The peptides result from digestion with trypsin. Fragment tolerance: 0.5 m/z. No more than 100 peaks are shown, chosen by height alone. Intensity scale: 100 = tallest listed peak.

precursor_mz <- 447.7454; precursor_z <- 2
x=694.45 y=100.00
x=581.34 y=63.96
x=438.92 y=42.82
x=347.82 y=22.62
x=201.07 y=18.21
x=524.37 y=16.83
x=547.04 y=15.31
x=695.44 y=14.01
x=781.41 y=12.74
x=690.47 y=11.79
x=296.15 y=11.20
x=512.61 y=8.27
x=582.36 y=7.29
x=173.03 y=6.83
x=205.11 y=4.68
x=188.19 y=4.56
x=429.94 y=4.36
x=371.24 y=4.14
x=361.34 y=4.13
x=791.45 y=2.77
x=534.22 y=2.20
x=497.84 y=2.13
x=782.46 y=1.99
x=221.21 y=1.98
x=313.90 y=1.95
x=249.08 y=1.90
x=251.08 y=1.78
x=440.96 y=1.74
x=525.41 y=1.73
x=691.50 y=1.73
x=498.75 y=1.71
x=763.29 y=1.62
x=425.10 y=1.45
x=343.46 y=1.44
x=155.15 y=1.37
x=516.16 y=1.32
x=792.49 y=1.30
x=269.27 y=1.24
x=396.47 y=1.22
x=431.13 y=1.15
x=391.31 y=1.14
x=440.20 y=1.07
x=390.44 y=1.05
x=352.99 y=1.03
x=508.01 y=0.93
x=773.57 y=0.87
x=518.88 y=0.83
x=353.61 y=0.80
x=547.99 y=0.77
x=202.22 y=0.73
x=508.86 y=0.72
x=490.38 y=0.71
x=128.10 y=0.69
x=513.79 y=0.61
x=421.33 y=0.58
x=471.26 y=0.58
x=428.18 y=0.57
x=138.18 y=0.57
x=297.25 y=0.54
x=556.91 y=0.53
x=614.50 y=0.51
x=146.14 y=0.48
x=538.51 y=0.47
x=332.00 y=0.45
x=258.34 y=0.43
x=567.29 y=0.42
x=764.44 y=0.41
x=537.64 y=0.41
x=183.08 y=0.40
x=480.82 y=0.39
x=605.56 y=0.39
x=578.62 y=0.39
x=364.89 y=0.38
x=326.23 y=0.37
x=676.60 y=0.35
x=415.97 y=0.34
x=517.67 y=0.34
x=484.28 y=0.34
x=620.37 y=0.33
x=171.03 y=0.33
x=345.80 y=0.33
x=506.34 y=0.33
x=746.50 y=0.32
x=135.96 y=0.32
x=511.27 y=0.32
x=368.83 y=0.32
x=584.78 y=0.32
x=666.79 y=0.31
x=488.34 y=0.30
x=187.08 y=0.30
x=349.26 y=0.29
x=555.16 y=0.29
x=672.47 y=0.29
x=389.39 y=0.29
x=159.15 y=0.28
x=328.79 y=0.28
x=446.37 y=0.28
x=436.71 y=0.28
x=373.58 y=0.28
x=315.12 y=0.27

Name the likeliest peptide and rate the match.
LSLGYRW
ID confidence: firm
Runners-up: nothing close

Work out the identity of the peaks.
173.03: a2, 188.19: y1-NH3, 201.07: b2, 205.11: y1, 296.15: b3-H2O, 347.82: y5++, 361.34: y2, 371.24: b4, 438.92: prec-H2O++, 524.37: y3, 525.41: y3 isotope, 534.22: b5, 581.34: y4, 582.36: y4 isotope, 690.47: b6, 691.50: b6 isotope, 694.45: y5, 695.44: y5 isotope, 781.41: y6, 782.46: y6 isotope

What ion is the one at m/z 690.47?
m/z 690.47, ion b6, the first 6 residues (LSLGYR), charge 1+.

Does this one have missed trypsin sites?
Yes; the enzyme missed 1, after R6.